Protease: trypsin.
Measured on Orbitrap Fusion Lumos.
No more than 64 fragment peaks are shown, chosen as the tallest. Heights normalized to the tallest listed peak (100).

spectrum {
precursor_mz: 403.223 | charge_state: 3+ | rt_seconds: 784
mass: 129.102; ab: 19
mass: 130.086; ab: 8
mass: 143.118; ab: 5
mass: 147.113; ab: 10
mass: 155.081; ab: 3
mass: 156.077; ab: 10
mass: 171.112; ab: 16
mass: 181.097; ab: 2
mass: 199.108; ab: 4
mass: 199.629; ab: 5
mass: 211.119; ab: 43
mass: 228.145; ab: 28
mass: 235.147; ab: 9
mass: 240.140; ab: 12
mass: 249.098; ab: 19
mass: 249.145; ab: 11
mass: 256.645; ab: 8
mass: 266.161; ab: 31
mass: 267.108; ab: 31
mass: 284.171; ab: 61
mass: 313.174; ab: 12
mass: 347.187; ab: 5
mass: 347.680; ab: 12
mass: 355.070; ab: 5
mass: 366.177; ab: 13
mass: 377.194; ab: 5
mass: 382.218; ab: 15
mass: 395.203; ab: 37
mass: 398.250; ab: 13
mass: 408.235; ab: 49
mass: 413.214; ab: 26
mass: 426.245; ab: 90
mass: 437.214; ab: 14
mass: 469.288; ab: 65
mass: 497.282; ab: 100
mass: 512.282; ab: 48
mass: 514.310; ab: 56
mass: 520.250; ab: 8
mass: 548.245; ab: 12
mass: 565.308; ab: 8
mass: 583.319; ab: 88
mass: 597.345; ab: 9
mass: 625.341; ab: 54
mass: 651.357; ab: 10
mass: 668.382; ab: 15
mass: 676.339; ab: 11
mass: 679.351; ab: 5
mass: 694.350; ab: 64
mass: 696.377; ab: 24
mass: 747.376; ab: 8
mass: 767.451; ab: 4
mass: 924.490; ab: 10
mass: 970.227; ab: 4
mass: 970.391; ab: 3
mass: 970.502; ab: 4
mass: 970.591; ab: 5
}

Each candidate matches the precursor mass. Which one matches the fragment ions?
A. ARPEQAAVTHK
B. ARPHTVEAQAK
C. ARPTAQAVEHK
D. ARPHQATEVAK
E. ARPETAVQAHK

C

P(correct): 0.99
Peak annotations: b5 at 497.282; b4 at 426.245; y5 at 583.319; a5 at 469.288; y6-NH3 at 694.350; y2 at 284.171; b6 at 625.341; b4-H2O at 408.235; y4 at 512.282; b2-NH3 at 211.119; y3-H2O at 395.203; y2-H2O at 266.161; internal EH at 267.108; b2 at 228.145; y3 at 413.214; b7 at 696.377; y1-H2O at 129.102; internal EH-H2O at 249.098; internal AV at 171.112; a7 at 668.382; internal AVEH at 437.214; a4 at 398.250; internal VEH at 366.177; y6-NH3(2+) at 347.680; b5-H2O(2+) at 240.140; b6(2+) at 313.174; b5(2+) at 249.145; y1 at 147.113; b9 at 924.490; a6 at 597.345; y4(2+) at 256.645; y1-NH3 at 130.086; y5-H2O at 565.308; internal AV-CO at 143.118; y6-H2O(2+) at 347.187; b7-NH3 at 679.351; internal PT at 199.108; internal PT-H2O at 181.097